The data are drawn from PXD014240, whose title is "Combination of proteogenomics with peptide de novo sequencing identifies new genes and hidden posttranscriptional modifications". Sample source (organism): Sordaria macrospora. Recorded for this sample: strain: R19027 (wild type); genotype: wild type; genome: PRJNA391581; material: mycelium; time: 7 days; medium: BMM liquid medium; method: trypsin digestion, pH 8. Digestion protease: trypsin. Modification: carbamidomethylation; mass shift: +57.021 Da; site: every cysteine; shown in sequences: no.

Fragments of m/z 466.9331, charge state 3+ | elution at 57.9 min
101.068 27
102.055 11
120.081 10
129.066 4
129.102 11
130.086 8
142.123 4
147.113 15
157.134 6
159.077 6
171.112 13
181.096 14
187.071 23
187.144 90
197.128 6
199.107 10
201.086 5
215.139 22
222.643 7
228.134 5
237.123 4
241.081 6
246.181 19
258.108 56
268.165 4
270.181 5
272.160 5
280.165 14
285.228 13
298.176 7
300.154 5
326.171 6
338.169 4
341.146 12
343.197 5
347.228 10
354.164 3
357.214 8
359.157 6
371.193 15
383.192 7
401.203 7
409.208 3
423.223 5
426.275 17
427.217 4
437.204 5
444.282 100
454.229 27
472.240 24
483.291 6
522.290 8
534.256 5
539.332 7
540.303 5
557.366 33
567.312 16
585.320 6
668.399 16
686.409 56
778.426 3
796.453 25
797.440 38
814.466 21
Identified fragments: y1 +K = 147.11, y2 +V = 246.18, y3 +T = 347.23, y4 +P = 444.28, y4++ = 222.64, y5 +L = 557.37, y6 +E = 686.41, y7 +Q = 814.47, b2 +TI = 215.14, b3 +G = 272.16, b4 +E = 401.20, b5 +A = 472.24, b6 +L = 585.32, y1-H2O = 129.10, y1-NH3 = 130.09, y4-H2O = 426.28, y5-H2O++ = 270.18, y6-H2O = 668.40, y7-H2O = 796.45, y7-NH3 = 797.44, b2-H2O = 197.13, b4-H2O = 383.19, b5-H2O = 454.23, b6-H2O = 567.31, a2 = 187.14, internal-GE-CO = 159.08, internal-IG = 171.11, internal-PT-H2O = 181.10, internal-GE = 187.07, internal-PT = 199.11, internal-EA = 201.09, internal-QE = 258.11, internal-PTV-H2O = 280.17, internal-PTV = 298.18, internal-IGE = 300.15, internal-LQE = 371.19, immonium E = 102.06
Rank 1: TIGEALQELPTVK, probability 99%
Elemental formula: C62H107N15O21
Calculated monoisotopic mass: 1397.7766 Da
Bond coverage: 11 of 12
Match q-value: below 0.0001
Organism: Sordaria macrospora
Order not fixed by the main ion series: T1-I2